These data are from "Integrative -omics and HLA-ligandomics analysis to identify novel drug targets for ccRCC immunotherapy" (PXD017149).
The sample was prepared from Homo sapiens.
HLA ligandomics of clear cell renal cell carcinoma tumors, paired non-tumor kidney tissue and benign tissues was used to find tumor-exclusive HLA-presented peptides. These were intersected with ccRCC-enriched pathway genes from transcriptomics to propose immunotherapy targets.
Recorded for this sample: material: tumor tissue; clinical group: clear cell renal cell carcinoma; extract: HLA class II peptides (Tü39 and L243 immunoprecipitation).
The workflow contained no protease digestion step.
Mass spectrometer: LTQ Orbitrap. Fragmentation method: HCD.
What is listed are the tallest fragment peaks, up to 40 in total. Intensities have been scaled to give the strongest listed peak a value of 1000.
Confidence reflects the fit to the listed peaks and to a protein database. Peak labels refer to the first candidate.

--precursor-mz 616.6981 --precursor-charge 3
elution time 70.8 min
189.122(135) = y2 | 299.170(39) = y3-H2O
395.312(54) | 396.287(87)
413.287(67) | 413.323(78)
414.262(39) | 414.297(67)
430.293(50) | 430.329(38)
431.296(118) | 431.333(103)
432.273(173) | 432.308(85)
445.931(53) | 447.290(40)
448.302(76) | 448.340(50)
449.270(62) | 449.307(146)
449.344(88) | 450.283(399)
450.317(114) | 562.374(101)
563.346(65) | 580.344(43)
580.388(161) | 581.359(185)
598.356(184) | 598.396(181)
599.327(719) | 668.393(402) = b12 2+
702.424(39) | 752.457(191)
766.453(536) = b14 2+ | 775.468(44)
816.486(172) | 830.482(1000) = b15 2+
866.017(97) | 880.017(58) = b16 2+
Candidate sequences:
  GAQELLRVLRAQPVQVA	highly likely, 90%
PTMs: none
Formula: C81H142N26O23
Mass error: -0.9 ppm
Matched intensity: 34%
Source protein: Gelsolin (GSN, P06396)
Residues: 617-633
Species: Homo sapiens
Measured neutral mass: 1847.072 Da